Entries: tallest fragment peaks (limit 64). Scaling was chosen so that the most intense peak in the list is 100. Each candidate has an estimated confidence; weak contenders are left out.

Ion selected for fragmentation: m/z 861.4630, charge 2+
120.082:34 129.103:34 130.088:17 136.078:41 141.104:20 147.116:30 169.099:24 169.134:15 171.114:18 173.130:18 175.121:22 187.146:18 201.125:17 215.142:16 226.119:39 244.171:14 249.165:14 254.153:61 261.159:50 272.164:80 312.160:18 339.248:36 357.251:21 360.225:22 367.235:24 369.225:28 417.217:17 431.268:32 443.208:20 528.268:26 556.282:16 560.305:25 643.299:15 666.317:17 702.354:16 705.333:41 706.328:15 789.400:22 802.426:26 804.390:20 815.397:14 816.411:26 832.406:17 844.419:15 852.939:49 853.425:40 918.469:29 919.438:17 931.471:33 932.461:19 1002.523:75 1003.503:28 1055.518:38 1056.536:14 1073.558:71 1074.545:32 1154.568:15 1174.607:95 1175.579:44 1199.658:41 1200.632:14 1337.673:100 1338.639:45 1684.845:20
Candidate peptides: {"LGTIYTAAEEIEAVGGK": 0.99}
Formula: C76H124N18O27; Precursor mass error: +13.4 ppm; Intensity explained: 50%; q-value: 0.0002; Cleavage: one end was not made by the enzyme; Stretches of unproven order: L1-G2, E10-I11
What each peak is: 1337.673 -> y13, 1174.607 -> y12, 272.164 -> b3, 1002.523 -> y10, 1073.558 -> y11, 254.153 -> b3-H2O, 261.159 -> y3, 852.939 -> prec-NH3^2, 136.078 -> Imm-Y, 129.103 -> y1-H2O, 931.471 -> y9, 431.268 -> y5, 147.116 -> y1, 528.268 -> y11-H2O^2, 802.426 -> y8, 560.305 -> y6, 367.235 -> b4-H2O, 360.225 -> y4, 187.146 -> internal TI-CO, 171.114 -> b2, 130.088 -> y1-NH3, 215.142 -> internal TI, 1056.536 -> y11-NH3, 244.171 -> a3

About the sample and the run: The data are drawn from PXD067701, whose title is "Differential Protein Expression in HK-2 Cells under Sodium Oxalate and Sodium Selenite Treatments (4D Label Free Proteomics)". Species of origin: Homo sapiens. Conditions of this sample: strain: HK-2; material: cells. Digestion: trypsin. For these measurements the instrument was Q Exactive and fragmentation was done by HCD.